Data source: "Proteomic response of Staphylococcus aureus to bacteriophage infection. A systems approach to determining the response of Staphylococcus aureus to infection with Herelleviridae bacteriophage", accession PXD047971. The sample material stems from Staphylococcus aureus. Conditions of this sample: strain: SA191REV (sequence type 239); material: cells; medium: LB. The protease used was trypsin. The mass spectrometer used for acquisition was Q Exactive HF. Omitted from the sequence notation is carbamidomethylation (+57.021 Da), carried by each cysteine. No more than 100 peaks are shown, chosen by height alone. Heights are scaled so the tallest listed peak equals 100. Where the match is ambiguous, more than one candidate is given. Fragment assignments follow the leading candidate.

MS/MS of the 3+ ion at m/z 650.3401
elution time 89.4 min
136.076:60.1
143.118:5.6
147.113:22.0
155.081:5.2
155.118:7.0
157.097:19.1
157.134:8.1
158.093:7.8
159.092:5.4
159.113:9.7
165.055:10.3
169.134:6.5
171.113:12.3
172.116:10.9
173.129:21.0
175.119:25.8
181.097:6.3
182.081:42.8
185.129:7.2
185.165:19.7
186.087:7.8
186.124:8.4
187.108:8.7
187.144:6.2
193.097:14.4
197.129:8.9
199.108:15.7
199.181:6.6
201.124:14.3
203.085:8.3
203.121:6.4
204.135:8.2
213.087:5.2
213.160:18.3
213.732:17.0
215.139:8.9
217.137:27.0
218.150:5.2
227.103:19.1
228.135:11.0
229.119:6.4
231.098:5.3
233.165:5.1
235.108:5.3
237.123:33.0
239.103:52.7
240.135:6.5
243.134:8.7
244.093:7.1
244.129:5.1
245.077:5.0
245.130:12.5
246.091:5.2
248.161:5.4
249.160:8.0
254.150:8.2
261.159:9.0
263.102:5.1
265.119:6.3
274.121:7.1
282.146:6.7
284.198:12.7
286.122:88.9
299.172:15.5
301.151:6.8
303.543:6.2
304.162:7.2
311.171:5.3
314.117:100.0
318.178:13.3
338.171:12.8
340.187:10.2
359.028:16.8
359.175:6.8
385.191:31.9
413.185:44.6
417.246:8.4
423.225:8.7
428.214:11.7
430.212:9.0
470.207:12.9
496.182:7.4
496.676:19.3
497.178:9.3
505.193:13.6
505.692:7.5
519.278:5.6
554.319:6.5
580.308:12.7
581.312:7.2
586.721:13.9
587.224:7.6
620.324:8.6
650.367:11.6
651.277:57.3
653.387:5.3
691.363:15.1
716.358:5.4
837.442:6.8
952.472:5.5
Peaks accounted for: 147.113 [y1 +K], 204.135 [y2 +G], 318.178 [y3 +N], 417.246 [y4 +V], 580.308 [y5 +Y], 837.442 [y8 +GTV], 245.130 [b2 +MI], 359.175 [b3 +N], 430.212 [b4 +A], 186.124 [y2-18], 187.108 [y2-17], 301.151 [y3-17], 282.146 [y5-17(2+)], 413.185 [b4-17], 217.137 [a2], 136.076 [Y immonium], 581.312 [y5 13C]
Possible sequences:
  MINALEIPTEGTVYVNGK (confidence 99%)
Modified residues: none
Chemical formula: C86H141N21O28S
Precursor error: +0.5 ppm
Intensity explained: 19%
Bond coverage: 9 of 17
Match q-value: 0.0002